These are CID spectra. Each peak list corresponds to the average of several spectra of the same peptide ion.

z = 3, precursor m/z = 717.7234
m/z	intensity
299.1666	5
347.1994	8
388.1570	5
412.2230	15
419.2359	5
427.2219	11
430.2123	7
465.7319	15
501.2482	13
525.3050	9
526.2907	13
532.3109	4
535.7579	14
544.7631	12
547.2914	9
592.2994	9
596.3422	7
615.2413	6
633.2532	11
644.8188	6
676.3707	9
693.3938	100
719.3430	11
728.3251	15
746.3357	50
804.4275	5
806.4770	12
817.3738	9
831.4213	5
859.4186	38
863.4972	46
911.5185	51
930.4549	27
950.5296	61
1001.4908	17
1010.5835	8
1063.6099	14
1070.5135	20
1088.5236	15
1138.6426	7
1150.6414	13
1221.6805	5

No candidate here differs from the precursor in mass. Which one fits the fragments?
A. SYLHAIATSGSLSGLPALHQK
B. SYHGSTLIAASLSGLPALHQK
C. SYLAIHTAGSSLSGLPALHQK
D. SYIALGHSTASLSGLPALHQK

B, namely SYHGSTLIAASLSGLPALHQK. For the b and y ions, the match counts are 16 for A, 24 for B, 16 for C and 19 for D.

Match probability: 99%
Labelled peaks:
mz,ion
347.1994,y(6)++
388.1570,b(3)+
412.2230,y(3)+
419.2359,int PALH
430.2123,b(8)++
465.7319,b(9)++
501.2482,b(10)++
525.3050,y(4)+
532.3109,y(10)++
535.7579,b(11)-H2O++
544.7631,b(11)++
547.2914,int PALHQ
592.2994,b(12)-H2O++
596.3422,y(5)+
615.2413,b(6)-H2O+
633.2532,b(6)+
644.8188,b(13)++
676.3707,y(6)-NH3+
693.3938,y(6)+
728.3251,b(7)-H2O+
746.3357,b(7)+
806.4770,y(7)+
831.4213,a(8)+
859.4186,b(8)+
863.4972,y(8)+
930.4549,b(9)+
950.5296,y(9)+
1001.4908,b(10)+
1063.6099,y(10)+
1070.5135,b(11)-H2O+
1088.5236,b(11)+
1150.6414,y(11)+
1221.6805,y(12)+